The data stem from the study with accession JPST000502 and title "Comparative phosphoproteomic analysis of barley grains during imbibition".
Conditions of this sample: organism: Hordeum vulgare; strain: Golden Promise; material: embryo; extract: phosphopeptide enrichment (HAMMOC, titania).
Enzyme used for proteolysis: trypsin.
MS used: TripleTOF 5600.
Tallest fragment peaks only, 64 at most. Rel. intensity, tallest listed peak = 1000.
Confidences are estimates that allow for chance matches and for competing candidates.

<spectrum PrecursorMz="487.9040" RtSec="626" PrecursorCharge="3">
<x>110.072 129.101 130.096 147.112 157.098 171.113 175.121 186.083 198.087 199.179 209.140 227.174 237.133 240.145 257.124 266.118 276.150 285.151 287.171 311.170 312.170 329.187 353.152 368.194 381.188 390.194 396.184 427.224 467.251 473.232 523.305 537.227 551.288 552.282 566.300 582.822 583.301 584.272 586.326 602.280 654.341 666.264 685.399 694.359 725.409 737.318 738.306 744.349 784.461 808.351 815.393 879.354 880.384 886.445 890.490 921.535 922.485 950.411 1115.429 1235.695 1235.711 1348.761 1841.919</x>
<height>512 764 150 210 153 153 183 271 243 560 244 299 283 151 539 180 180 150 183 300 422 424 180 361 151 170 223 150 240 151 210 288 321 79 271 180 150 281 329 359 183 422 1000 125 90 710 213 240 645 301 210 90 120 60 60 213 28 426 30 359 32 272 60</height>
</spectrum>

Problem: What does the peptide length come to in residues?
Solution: The peptide has 15 residues.

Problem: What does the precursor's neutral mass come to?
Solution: Subtract 1.00728 from the m/z and multiply the result by 3: 1460.690 Da.

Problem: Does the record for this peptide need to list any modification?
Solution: Yes. The peptide carries the following: oxidation on M12.

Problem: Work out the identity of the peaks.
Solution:
147.11 → y1
276.15 → y2
390.19 → y3
537.23 → y4
666.26 → y5
737.32 → y6
808.35 → y7
950.41 → y9
157.10 → b2
654.34 → b8
473.23 → y4-CH4SO
744.35 → y7-CH4SO
396.18 → b5-NH3
566.30 → b7-NH3
129.10 → a2
285.15 → internal VAN

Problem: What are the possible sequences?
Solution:
1. GVANAVAAAAEM[Oxidation]NEK	confident, 99%
Likely co-fragmented peptide: ILASGVHVVVGTPGR, charge 3, m/z 487.96; its peaks: b2 227.17, y3 329.19, y6 586.33, y8 784.46, y14 1348.76